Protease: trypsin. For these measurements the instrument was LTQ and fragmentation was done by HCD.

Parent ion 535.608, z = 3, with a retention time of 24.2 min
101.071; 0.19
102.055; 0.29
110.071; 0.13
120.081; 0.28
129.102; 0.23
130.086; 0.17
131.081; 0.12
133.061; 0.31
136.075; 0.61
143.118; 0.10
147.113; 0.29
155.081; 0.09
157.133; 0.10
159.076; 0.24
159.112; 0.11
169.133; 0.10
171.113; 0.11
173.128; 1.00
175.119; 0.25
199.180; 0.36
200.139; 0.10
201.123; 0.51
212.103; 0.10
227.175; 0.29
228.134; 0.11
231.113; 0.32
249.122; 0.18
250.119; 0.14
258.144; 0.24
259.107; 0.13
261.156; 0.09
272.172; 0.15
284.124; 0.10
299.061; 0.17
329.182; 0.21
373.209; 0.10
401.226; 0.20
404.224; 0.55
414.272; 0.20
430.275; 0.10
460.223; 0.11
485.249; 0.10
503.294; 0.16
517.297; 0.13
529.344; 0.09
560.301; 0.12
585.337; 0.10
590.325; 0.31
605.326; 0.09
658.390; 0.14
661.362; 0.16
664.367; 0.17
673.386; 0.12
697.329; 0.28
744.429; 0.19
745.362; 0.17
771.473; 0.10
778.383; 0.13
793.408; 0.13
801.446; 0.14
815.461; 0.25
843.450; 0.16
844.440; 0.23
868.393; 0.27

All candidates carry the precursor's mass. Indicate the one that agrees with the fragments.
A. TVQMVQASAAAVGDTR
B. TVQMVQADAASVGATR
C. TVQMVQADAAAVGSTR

It is B, TVQMVQADAASVGATR. Number of matched b and y ions: 4 for A, 8 for B and 6 for C.

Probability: 99%
Marked peaks:
175.119: y1
404.224: y4
503.294: y5
590.325: y6
661.362: y7
201.123: b2
329.182: b3
460.223: b4
173.128: a2
228.134: int(VGA)
258.144: int(ASV)
101.071: imm. Q